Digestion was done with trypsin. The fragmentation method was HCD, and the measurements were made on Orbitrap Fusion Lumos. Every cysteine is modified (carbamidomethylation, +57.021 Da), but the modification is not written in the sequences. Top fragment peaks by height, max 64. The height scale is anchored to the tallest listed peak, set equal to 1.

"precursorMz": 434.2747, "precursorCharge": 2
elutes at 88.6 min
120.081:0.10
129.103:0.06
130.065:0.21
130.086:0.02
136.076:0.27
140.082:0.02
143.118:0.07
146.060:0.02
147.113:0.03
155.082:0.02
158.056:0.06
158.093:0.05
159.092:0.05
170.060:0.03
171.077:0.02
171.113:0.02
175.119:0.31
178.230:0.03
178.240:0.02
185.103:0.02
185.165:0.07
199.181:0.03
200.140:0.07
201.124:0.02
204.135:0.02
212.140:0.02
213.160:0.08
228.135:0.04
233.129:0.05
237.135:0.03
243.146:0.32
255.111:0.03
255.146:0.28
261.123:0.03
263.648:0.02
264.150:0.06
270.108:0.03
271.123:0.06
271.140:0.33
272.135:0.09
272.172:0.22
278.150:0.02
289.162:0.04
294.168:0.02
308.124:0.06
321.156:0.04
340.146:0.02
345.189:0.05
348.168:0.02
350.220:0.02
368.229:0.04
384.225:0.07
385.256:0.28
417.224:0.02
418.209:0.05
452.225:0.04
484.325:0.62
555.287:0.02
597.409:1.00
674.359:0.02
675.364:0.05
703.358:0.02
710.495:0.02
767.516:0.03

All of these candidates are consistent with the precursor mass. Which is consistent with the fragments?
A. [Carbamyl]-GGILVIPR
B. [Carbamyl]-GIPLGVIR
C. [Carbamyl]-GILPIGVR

Candidate A, [Carbamyl]-GGILVIPR. A count of matched b and y ions gives 10 for A, 2 for B and 2 for C.

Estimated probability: 0.90
Fragment matches: int GI-CO at 143.118, b2 at 158.056, y1-NH3 at 158.093, int GI at 171.113, y1 at 175.119, int LV-CO at 185.165, int LV at 213.160, a3 at 243.146, y2-NH3 at 255.146, b3 at 271.140, y2 at 272.172, y3-NH3 at 368.229, b4 at 384.225, y3 at 385.256, y4 at 484.325, y5 at 597.409, y6 at 710.495, y7 at 767.516